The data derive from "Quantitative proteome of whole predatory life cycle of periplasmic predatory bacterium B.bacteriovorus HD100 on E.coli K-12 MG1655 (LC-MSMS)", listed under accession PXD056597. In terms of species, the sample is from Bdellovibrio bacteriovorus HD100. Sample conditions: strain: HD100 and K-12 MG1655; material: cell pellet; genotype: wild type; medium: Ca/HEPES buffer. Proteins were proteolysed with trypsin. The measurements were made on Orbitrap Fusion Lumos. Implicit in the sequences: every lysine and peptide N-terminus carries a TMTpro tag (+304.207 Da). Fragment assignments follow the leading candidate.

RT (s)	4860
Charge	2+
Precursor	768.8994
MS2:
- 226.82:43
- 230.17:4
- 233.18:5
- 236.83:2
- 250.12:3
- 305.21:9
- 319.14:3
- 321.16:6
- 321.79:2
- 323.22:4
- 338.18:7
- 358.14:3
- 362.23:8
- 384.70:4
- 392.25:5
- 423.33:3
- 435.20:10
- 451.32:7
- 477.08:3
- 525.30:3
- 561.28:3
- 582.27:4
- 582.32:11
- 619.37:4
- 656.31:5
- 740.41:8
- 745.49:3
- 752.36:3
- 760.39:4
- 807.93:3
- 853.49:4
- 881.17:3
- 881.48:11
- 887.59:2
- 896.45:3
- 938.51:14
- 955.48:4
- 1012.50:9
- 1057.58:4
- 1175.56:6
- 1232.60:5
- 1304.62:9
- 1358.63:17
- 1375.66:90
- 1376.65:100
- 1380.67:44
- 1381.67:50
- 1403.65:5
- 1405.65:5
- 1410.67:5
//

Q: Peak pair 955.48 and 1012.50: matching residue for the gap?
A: The gap equals 57.02 and corresponds to glycine (G), which has a residue mass of 57.02.

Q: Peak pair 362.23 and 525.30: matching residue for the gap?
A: For a gap of 163.07, the match is tyrosine (Y), with residue mass 163.06.

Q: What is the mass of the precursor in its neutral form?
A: By the relation M = (m/z − 1.00728) × 2, M is 1535.784 Da.

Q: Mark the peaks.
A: 338.18 (y2 +YR); 656.31 (y5 +GFN); 955.48 (y7 +WL); 1012.50 (y8 +G); 1175.56 (y9 +Y); 362.23 (b1 +G); 525.30 (b2 +Y); 582.32 (b3 +G); 881.48 (b5 +WL); 938.51 (b6 +G); 321.16 (y2-NH3); 435.20 (y3-NH3); 582.27 (y4-NH3); 752.36 (y6-NH3); 853.49 (a5); 760.39 (p-NH3^2); 305.21 (intact tag)

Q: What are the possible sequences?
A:
1. GYGWLGFNYR | 0.99

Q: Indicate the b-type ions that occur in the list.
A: b1, b2, b3, b5 and b6.